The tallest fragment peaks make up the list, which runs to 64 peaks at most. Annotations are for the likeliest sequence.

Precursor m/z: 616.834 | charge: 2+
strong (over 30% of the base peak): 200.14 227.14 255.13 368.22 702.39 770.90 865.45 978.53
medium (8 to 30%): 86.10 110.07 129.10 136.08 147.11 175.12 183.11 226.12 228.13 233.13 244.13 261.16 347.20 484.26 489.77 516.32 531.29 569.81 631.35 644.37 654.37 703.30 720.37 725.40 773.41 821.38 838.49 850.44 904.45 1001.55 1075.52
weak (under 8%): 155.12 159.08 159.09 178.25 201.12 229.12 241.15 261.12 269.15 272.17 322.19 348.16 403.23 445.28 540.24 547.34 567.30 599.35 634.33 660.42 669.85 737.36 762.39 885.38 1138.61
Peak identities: 147.11 [y1] | 516.32 [y4] | 631.35 [y5] | 702.39 [y6] | 865.45 [y7] | 978.53 [y8] | 489.77 [y8^2+] | 255.13 [b2] | 368.22 [b3] | 129.10 [y1-H2O] | 227.14 [a2] | 86.10 [immonium L/I] | 136.08 [immonium Y]
Best hit: [+26.0157]-VELYADNVRK
Confidence: low
Precursor neutral mass: 1231.653 Da

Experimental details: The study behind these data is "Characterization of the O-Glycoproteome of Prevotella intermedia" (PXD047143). Sampled organism(s): Prevotella intermedia ATCC 25611 = DSM 20706. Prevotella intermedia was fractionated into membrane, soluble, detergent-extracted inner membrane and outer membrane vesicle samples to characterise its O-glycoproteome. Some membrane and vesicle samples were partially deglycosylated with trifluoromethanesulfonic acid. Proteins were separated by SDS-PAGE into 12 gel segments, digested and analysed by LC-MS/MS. The sample: strain: ATCC 25611. The enzyme used for digestion was trypsin. Instrument: Orbitrap Fusion Lumos.